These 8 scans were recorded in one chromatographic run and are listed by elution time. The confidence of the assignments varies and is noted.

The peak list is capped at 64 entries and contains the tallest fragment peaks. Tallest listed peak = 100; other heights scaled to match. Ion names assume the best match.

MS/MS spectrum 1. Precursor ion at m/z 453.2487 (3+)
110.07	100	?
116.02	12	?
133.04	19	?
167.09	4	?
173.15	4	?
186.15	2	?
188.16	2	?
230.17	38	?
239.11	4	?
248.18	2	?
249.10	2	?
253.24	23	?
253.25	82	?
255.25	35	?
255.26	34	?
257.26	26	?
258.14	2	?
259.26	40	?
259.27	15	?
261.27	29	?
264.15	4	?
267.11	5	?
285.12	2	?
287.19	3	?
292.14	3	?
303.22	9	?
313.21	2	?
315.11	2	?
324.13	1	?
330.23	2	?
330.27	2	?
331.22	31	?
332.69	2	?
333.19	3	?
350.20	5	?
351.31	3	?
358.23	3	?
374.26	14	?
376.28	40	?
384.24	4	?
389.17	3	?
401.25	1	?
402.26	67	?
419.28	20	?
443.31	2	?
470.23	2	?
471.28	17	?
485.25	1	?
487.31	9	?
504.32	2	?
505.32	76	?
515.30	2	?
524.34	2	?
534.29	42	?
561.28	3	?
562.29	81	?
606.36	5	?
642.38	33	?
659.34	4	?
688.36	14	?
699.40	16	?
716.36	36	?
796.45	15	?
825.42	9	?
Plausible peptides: no confident match

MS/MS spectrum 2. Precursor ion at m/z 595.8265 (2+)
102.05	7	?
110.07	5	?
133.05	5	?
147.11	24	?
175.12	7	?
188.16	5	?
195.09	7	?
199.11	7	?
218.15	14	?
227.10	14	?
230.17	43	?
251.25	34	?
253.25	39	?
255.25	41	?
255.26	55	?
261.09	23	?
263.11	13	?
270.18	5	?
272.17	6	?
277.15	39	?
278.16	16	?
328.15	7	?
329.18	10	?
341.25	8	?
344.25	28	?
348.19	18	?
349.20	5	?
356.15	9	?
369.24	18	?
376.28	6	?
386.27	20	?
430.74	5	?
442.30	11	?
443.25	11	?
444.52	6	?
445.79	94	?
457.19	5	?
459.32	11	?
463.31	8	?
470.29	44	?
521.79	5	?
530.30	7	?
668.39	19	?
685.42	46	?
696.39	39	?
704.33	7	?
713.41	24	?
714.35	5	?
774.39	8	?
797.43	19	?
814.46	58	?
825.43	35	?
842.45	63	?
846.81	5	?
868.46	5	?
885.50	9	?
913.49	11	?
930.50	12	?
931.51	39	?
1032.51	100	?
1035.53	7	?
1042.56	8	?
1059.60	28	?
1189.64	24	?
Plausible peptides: unassigned

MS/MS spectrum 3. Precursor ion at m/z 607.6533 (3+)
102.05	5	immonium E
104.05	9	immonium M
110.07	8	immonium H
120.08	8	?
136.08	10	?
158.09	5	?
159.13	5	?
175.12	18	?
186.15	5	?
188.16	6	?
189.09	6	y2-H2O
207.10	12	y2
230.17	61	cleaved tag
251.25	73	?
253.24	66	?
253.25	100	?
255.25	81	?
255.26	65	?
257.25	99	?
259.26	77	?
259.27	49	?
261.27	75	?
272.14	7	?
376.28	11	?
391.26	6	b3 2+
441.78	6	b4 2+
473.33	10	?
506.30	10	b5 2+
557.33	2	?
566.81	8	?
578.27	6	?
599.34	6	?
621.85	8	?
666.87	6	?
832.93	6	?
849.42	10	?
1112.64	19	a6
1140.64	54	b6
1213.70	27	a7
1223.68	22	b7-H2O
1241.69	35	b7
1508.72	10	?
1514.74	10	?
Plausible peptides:
1. [TMT6plex]-GK[TMT6plex]HTEETIMETS, probability 0.99
Calculated monoisotopic mass: 1819.9392 Da
Error: -0.6 ppm
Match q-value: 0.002
From protein: Uncharacterized protein (MGAL_10B092394A, A0A8B6C749)

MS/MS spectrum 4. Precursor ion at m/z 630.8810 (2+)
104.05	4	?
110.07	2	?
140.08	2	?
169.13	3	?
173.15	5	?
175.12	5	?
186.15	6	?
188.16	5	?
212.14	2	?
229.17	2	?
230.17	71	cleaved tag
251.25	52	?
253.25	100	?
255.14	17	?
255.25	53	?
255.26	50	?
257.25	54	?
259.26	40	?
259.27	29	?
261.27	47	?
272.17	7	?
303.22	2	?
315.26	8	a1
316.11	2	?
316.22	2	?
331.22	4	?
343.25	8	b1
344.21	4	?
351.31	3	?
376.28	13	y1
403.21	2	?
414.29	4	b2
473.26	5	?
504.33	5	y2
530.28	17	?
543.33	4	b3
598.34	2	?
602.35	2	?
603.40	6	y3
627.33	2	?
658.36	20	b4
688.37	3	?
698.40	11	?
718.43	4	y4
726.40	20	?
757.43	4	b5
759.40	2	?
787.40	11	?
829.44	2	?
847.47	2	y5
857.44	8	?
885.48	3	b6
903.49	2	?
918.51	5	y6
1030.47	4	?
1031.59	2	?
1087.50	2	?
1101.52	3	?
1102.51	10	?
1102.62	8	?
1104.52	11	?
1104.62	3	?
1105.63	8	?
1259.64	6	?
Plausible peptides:
1. [TMT6plex]-IAEDVQK[TMT6plex], probability 0.90
Calculated monoisotopic mass: 1259.7491 Da
Error: -1.3 ppm
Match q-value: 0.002
From protein: Intraflagellar transport protein 172 (MGAL_10B023766, A0A8B6CL25)
Probable second peptide in the scan: [TMT6plex]-NEGPVMMPR [z=2] - 175.12: y1, 272.17: y2, 403.21: y3, 473.26: b2, 530.28: b3, 627.33: b4, 726.40: b5, 787.40: y7, 857.44: b6

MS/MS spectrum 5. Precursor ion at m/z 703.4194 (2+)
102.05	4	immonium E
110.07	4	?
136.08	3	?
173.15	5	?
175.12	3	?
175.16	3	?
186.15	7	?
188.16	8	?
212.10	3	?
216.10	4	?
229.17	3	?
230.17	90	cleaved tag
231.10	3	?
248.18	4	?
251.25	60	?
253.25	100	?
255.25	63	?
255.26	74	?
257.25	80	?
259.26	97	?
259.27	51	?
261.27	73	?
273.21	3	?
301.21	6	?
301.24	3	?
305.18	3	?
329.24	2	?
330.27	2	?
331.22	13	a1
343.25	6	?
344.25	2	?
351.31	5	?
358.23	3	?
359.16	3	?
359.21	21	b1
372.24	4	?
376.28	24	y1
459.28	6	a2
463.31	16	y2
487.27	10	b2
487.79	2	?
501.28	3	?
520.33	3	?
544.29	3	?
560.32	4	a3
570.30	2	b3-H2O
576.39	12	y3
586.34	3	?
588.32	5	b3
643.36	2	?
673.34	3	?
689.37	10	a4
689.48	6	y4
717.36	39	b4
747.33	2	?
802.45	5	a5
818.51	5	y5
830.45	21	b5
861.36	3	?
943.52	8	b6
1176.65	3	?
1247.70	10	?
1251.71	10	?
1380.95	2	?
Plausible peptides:
1. [TMT6plex]-EQTEIISK[TMT6plex], probability 0.95
Calculated monoisotopic mass: 1404.8230 Da
Error: +0.9 ppm
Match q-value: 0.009
From protein: Nucleoprotein TPR (MGAL_10B042944, A0A8B6CXG1)

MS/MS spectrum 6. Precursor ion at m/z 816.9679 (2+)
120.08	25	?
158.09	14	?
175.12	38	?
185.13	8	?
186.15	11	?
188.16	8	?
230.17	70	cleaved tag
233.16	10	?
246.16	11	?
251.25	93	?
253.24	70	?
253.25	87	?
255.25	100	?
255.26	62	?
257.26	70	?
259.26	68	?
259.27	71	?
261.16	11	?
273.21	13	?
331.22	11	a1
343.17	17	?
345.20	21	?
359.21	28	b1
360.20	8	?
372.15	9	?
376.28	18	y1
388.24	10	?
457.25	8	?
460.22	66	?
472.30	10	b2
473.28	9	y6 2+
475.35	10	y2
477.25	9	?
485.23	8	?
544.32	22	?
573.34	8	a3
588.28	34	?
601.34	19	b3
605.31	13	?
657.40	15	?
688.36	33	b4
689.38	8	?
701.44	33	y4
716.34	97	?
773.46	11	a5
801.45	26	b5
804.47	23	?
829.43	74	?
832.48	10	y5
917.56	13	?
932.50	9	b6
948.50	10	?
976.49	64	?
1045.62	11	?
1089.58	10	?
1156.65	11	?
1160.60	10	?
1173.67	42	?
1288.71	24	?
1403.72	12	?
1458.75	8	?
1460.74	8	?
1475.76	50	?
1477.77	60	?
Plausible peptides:
1. [TMT6plex]-ELESIMPEVK[TMT6plex], probability 0.90
Calculated monoisotopic mass: 1631.9210 Da
Error: +0.2 ppm
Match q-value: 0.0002
From protein: MICOS complex subunit MIC60 (MGAL_10B032260, A0A8B6F587)

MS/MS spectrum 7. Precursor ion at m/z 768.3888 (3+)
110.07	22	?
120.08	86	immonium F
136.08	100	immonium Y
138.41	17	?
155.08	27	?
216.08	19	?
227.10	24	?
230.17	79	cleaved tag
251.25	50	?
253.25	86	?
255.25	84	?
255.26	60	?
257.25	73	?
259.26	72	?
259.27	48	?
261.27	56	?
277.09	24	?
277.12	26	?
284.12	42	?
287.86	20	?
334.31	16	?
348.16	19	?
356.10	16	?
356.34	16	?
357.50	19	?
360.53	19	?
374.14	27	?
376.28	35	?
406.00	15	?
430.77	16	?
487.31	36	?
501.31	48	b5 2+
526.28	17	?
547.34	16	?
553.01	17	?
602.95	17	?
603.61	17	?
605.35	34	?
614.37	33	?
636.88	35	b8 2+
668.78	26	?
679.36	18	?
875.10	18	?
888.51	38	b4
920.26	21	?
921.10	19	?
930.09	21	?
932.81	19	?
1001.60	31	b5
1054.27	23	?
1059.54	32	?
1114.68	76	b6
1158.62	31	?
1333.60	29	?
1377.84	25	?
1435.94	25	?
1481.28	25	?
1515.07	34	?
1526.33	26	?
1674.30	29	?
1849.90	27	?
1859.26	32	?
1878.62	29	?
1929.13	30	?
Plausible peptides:
1. [TMT6plex]-K[TMT6plex]GDEIITGPEM[Oxidation]YFEAE, probability 0.90
Calculated monoisotopic mass: 2302.1445 Da
Error: +0.0 ppm
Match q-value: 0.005
From protein: Hemicentin (MGAL_10B047027, A0A8B6FU41)

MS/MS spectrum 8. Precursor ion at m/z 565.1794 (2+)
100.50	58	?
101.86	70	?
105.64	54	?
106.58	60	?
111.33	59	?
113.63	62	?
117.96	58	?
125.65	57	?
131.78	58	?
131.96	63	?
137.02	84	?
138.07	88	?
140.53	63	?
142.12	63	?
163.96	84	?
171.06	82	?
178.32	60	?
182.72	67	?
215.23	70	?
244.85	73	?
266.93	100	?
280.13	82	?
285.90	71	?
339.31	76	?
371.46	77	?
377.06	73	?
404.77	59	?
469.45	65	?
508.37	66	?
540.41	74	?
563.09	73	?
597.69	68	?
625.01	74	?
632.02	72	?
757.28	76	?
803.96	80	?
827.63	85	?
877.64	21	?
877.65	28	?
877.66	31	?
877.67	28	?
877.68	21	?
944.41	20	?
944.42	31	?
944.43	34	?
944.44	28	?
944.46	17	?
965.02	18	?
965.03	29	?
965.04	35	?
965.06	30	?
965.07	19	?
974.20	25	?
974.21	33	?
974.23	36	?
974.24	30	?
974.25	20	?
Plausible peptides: no peptide assigned

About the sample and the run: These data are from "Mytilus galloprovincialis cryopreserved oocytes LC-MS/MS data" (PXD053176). Sample organism: Mytilus galloprovincialis. The sample: material: oocytes; multiplexed conditions: seawater control, DMSO 1.5 M, ethylene glycol 1.5 M, each cryoprotectant with flash freezing or monitored slow freezing; fraction: 3. Digested with trypsin. Analysis was carried out on LTQ Orbitrap Elite.